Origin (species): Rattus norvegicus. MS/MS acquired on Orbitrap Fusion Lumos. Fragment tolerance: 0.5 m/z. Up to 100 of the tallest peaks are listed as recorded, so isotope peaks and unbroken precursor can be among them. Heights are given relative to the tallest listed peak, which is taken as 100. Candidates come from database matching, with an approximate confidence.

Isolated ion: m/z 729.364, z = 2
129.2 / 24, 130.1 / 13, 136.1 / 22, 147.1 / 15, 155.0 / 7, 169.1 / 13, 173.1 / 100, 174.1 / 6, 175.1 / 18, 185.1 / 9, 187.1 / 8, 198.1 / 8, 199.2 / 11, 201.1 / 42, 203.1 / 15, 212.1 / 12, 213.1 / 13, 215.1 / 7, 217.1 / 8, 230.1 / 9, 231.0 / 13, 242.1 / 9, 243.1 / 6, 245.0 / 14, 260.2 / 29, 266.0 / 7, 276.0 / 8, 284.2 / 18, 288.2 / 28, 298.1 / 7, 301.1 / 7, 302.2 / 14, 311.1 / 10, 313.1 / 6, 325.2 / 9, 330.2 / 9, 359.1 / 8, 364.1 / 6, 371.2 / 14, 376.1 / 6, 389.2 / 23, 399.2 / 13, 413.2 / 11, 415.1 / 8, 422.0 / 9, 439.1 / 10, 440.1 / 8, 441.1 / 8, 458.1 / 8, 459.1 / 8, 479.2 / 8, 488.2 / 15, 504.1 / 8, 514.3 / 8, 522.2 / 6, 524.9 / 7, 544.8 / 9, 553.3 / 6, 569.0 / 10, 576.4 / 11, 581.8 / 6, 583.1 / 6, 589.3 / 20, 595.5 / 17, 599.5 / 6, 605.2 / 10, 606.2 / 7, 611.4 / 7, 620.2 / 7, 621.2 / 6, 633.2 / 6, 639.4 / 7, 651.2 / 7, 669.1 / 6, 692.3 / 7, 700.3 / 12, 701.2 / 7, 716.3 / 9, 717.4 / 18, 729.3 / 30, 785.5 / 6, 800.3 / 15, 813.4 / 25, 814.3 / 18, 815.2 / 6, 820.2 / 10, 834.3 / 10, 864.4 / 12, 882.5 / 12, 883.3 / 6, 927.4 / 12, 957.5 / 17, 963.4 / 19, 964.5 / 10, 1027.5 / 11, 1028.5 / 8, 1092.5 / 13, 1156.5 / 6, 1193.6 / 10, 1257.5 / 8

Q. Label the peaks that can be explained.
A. 147.1 -> y1, 260.2 -> y2, 389.2 -> y3, 488.2 -> y4, 589.3 -> y5, 717.4 -> y6, 359.1 -> y6²⁺, 864.4 -> y7, 1027.5 -> y8, 514.3 -> y8²⁺, 1156.5 -> y9, 1257.5 -> y10, 201.1 -> b2, 302.2 -> b3, 242.1 -> y2-H2O, 371.2 -> y3-H2O, 284.2 -> b3-H2O, 413.2 -> b4-H2O, 173.1 -> a2, 136.1 -> imm Y, 1028.5 -> y8 isotope

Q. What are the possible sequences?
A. SLTEYM(+15.99)QTVELK, confident

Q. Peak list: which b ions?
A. b2 and b3.

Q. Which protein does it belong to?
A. Kinesin heavy chain isoform 5A (Kif5a, Q6QLM7), residues 642 to 653.